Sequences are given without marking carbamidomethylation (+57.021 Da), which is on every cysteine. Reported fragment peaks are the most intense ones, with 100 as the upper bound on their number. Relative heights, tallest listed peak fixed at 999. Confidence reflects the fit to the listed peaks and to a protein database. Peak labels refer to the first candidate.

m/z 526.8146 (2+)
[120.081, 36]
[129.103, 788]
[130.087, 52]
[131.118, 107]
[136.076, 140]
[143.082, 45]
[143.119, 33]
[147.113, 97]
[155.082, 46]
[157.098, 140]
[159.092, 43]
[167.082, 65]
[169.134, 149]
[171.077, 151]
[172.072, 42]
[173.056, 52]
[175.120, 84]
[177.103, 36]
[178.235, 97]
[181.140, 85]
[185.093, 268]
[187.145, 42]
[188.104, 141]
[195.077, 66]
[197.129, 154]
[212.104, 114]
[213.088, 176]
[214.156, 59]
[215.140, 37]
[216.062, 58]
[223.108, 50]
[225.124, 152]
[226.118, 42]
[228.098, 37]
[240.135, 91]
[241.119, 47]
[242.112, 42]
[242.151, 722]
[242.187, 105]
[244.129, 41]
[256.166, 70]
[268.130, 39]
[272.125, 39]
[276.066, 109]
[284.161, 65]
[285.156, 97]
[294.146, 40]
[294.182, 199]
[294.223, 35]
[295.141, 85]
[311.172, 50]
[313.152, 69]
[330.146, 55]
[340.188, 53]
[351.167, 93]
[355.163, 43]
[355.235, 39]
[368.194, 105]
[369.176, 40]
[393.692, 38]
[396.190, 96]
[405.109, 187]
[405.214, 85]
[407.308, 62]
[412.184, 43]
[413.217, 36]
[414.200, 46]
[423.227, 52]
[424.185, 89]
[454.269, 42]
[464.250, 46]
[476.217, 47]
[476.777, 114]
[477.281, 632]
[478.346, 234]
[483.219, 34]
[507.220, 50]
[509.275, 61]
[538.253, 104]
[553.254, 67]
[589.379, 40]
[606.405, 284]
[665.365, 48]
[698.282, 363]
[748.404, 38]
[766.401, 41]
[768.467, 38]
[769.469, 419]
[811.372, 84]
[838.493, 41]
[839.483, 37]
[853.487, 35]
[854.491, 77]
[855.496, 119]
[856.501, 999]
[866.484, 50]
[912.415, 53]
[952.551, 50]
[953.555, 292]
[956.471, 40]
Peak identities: {"181.140": "y1", "294.223": "y2", "407.308": "y3", "478.346": "y4", "606.405": "y5", "769.469": "y6", "856.501": "y7", "953.555": "y8", "477.281": "y8^2+", "197.129": "b2", "284.161": "b3", "589.379": "y5-NH3", "838.493": "y7-H2O", "839.483": "y7-NH3", "169.134": "a2", "256.166": "a3", "476.217": "int PSYQ", "136.076": "imm(Y)"}
Match: VPSYQALLR[+6.0201]
Assignment confidence: 0.99
Matched intensity: 33%
Bonds covered: 8 of 8
Measured neutral mass: 1051.615 Da
Order not fixed by the main ion series: none

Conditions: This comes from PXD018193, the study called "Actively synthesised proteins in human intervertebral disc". The specimen is from Homo sapiens. Proteolysis: trypsin. Mass spectrometer Orbitrap Fusion Lumos, fragmentation HCD.